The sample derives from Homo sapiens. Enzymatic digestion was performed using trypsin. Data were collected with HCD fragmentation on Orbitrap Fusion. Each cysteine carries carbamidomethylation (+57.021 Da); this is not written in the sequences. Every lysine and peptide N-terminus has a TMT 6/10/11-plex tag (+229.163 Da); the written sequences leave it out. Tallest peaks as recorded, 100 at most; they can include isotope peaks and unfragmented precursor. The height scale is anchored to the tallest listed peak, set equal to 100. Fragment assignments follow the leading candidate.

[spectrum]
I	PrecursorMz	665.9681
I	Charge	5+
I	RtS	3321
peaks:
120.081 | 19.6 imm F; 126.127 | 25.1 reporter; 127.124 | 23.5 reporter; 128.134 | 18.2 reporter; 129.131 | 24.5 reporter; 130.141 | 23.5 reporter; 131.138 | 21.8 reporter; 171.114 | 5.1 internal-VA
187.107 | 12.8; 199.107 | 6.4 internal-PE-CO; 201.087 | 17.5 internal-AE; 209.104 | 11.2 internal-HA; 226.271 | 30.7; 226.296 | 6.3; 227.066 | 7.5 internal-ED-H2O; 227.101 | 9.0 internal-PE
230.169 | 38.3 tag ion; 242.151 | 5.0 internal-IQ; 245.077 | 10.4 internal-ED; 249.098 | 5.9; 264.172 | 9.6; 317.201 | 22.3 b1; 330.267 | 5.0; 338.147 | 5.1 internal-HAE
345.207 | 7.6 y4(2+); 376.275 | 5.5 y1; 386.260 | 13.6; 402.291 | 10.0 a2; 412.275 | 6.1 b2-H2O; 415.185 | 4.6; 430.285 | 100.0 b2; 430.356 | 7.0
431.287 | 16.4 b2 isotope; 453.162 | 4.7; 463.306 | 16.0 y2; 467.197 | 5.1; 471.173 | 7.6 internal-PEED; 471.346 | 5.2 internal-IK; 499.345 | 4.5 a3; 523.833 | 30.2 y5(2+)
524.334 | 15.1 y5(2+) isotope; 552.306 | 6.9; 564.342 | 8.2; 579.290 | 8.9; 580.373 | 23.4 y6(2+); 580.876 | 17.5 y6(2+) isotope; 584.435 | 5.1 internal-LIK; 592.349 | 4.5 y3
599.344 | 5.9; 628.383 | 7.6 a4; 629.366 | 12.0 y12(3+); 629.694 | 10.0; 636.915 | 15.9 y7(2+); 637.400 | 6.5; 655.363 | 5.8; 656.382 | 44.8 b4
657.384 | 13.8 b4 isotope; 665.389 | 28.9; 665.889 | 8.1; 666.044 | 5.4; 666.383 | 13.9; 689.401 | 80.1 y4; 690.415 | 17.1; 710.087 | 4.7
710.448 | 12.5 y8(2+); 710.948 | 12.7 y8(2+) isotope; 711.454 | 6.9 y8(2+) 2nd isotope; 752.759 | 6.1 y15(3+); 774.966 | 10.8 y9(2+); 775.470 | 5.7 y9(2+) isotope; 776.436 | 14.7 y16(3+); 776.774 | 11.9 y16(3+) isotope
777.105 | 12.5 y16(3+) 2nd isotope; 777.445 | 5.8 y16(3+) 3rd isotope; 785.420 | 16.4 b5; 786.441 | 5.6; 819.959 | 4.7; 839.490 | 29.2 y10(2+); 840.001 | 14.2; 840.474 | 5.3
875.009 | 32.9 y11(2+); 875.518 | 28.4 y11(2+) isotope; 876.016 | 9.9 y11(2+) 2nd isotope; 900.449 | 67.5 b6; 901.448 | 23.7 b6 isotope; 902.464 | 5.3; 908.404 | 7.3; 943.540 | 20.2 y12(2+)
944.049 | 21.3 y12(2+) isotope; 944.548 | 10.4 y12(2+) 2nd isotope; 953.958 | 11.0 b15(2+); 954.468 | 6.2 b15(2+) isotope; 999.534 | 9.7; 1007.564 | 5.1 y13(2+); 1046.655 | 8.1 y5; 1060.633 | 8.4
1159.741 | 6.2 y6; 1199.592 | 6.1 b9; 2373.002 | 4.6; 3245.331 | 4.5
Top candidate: SLPEEDVAEIQHAEEFLIKPESK
P(correct): 99%
Calculated monoisotopic mass: 3324.8062 Da; Mass error: -0.6 ppm; Intensity explained: 79%; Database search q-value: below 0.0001; Protein: H/ACA ribonucleoprotein complex subunit DKC1 (DKC1, O60832); Protein positions: 21-43; Protein's organism: Homo sapiens; Measured neutral mass: 3324.804 Da; Order not fixed by the main ion series: P3-E4